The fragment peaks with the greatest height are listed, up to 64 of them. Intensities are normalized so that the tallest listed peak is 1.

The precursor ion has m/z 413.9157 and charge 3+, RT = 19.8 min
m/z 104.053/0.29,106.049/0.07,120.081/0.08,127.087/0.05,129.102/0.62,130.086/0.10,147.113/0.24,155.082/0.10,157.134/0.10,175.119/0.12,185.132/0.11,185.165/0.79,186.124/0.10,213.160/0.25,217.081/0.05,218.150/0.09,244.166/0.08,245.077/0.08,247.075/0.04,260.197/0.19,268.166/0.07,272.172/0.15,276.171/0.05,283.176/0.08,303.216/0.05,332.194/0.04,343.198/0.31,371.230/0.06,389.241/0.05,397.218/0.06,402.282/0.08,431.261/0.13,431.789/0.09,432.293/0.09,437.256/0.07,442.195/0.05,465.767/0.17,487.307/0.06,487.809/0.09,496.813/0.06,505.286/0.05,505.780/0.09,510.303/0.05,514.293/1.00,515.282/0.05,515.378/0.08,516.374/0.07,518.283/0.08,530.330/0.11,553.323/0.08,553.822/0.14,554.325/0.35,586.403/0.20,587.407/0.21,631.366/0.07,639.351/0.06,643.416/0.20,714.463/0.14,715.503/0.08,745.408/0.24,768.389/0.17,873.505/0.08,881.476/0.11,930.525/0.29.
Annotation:
| m/z | ion |
|---|---|
| 147.113 | y1 +K |
| 260.197 | y2 +L |
| 389.241 | y3 +E |
| 518.283 | y4 +E |
| 631.366 | y5 +L |
| 745.408 | y6 +N |
| 873.505 | y7 +K |
| 437.256 | y7++ |
| 930.525 | y8 +G |
| 465.767 | y8++ |
| 514.293 | y9++ +P |
| 343.198 | y9+++ |
| 213.160 | b2 +VL |
| 129.102 | y1-H2O |
| 130.086 | y1-NH3 |
| 371.230 | y3-H2O |
| 505.286 | y9-H2O++ |
| 505.780 | y9-NH3++ |
| 185.165 | a2 |
| 127.087 | internal PG-CO |
| 155.082 | internal PG |
| 186.124 | internal GK |
| 268.166 | internal LPG |
| 283.176 | internal PGK |
| 397.218 | internal PGKN |
| 510.303 | internal PGKNL |
Peptide call: VLPGKNLEELK - 0.99
Modified residues: none; Monoisotopic mass: 1238.7234 Da; Explained intensity: 56%; Source protein: Trigger factor (tig, B2UQZ3); Taxon: Akkermansia muciniphila; Neutral mass: 1238.725 Da

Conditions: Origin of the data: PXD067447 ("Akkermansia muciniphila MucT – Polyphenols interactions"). Origin (species): Akkermansia muciniphila ATCC BAA-835. Sample details: strain: MucT (ATCC BAA-835); material: cells; medium: basal medium; treatment: vehicle control; time: 21 h. The peptides come from proteins digested with trypsin. Peptides were fragmented with HCD and the spectra were recorded on Orbitrap Exploris 480.